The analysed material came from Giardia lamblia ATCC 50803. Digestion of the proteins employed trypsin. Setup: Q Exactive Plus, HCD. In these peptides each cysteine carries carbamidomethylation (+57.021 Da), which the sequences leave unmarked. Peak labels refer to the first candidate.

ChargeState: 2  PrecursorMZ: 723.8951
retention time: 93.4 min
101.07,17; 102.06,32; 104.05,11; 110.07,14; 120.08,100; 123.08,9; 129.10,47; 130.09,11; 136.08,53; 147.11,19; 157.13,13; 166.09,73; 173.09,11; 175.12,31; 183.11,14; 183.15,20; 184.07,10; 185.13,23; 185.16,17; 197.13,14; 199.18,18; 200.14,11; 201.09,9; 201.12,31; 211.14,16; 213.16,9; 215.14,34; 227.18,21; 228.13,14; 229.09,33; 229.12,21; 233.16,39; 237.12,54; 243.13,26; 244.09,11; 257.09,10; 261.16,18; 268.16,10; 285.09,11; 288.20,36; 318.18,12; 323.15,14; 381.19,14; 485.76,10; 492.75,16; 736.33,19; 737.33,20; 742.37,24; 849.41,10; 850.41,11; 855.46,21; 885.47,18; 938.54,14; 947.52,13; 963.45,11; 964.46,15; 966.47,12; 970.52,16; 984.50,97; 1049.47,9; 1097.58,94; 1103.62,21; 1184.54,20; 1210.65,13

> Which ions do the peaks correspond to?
{"y1 +F": 166.09, "y2 +A": 237.12, "b7": 742.37, "b8 +L": 855.46, "b9 +E": 984.50, "b9^2": 492.75, "b10 +L": 1097.58, "E immonium": 102.06, "F immonium": 120.08}

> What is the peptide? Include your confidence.
1. KINEAGELELIAF (prob. 99%)

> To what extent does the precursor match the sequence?
The error is -0.7 ppm relative to the theoretical m/z of 723.8956.

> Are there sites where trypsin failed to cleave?
Yes, 1: after K1.

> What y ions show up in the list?
y1 and y2.